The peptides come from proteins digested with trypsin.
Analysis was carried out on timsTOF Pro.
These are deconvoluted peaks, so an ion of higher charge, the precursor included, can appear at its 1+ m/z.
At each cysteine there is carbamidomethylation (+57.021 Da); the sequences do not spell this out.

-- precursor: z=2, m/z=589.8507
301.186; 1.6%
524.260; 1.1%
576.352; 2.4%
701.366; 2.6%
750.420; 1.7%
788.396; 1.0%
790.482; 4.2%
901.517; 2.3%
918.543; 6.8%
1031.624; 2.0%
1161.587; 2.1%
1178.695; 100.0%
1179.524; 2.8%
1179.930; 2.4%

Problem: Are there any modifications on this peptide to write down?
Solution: Yes. What should be reported: hydroxyisobutyrylation on K4.

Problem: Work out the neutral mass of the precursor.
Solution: Neutral mass: 1177.687 Da; formula: (m/z − 1.00728) × 2.

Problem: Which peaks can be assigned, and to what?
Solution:
* 301.186 = y3
* 576.352 = y5
* 790.482 = y6
* 918.543 = y7
* 1031.624 = y8
* 750.420 = b5
* 901.517 = y7-NH3
* 1178.695 = parent

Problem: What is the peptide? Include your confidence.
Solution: {"FLQK(+86.04)FKPGK": 0.90}

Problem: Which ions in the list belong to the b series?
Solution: b5.

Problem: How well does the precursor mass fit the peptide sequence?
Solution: Taking 589.8502 as the calculated m/z, the error equals +0.8 ppm.

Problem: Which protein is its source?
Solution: C-1-tetrahydrofolate synthase, cytoplasmic (Mthfd1, Q922D8), residues 294 to 302.